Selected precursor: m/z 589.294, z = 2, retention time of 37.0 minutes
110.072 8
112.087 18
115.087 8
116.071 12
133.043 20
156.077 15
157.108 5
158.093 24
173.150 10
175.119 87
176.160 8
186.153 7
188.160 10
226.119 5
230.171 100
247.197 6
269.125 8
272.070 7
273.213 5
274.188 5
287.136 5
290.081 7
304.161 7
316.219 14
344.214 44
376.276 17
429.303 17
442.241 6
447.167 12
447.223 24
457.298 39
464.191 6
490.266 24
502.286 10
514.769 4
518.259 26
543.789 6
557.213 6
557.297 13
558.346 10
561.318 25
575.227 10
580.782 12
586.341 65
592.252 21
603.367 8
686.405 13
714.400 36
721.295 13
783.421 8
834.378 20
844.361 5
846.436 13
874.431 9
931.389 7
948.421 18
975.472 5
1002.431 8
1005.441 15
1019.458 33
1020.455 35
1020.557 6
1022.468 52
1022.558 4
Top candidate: [+229.1629]-NIEQC[+57.0215]ER
How sure: 99%
Calculated mass: 1176.5760 Da | Intensity explained: 57% | Bonds covered: 6 of 6 | Protein: ER-derived vesicles protein ERV46 (ERV46, P39727) | Residues: 185-191 | Observed mass: 1176.573 Da | Residues the ladder does not order: none
Peak assignments:
230.17	cleaved tag
175.12	y1
586.34	b3
344.21	b1
457.30	b2
714.40	b4
158.09	y1-NH3
592.25	y4
133.04	C(cam) immonium
834.38	y6
112.09	R-NH3 immonium
429.30	a2
316.22	a1
686.41	a4
721.30	y5
846.44	a5
580.78	parent-NH3++
447.17	y3-NH3
558.35	a3
575.23	y4-NH3
874.43	b5
290.08	internal C[+57.0215]E
272.07	internal C[+57.0215]E-H2O
304.16	y2
464.19	y3
157.11	y1-H2O
287.14	y2-NH3

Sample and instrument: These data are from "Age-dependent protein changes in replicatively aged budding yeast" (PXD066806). Sample origin: Saccharomyces cerevisiae. The study asks which nuclear proteins change in abundance in the earliest stages of replicative aging in budding yeast. Nuclei from young daughter cells (about 0-2 generations) and moderately aged mother cells (about 6-7 generations) from mini-chemostat aging devices were compared by TMT proteomics, with 5 biological replicates per group multiplexed together. The sample: strain: BY4743 (diploid); material: isolated nuclei. Cleaved with trypsin. The instrument in this experiment was Q Exactive.